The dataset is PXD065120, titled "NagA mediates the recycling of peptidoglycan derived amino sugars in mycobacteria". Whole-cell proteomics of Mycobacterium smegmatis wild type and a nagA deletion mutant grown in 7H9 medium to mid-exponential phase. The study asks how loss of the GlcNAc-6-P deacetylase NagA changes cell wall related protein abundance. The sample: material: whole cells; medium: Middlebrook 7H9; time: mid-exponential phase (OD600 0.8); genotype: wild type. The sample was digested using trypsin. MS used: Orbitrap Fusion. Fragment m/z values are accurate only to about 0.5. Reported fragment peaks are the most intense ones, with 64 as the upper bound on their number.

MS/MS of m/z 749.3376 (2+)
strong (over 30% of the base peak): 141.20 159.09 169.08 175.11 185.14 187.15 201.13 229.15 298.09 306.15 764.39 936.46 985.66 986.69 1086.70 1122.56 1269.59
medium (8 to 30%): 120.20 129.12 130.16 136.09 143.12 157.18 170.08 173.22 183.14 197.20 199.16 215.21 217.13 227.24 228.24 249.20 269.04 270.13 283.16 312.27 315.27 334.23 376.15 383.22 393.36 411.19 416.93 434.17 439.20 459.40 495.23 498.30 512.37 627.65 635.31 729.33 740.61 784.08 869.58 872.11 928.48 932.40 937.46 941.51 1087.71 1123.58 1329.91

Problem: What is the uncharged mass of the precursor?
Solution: (m/z − 1.00728) × 2 = 1496.661 Da.

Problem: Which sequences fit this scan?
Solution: VEFWGDEISEMR
P(correct): 99%

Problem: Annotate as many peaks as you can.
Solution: 936.46 y8; 229.15 b2; 175.11 y1; 201.13 a2; 159.09 immonium W; 1122.56 y9; 306.15 y2; 1269.59 y10; 764.39 y6; 120.20 immonium F; 157.18 y1-H2O; 937.46 y8 isotope; 635.31 y5; 376.15 b3; 740.61 precursor-H2O++; 1123.58 y9 isotope

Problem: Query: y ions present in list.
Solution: y1, y2, y5, y6, y8, y9 and y10.

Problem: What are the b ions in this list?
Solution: b2 and b3.